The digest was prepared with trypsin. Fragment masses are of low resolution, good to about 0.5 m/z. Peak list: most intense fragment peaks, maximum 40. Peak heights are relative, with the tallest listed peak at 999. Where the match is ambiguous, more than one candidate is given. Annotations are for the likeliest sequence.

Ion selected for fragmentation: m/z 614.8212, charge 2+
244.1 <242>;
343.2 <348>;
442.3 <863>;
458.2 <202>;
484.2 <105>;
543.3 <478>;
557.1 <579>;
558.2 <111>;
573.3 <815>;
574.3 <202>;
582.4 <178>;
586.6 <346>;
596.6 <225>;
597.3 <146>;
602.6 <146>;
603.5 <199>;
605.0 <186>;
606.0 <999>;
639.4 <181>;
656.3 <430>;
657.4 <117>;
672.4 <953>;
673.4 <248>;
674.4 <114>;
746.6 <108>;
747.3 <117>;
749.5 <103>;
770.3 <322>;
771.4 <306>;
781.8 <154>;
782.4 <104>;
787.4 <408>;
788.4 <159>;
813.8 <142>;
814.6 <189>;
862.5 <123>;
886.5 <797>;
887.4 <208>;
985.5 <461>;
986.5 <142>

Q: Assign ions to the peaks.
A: b2 = 244.1, b3 = 343.2, y4 = 442.3, b4 = 458.2, b5 = 557.1, b5+i = 558.2, y5 = 573.3, y5+i = 574.3, precursor-H2O^2 = 606.0, b6-NH3 = 639.4, b6 = 656.3, b6+i = 657.4, y6 = 672.4, y6+i = 673.4, b7-NH3 = 770.3, y7 = 771.4, b7 = 787.4, b7+i = 788.4, y8 = 886.5, y8+i = 887.4, y9 = 985.5, y9+i = 986.5

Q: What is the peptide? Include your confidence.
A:
1. NEVDVVMPGLR [firm]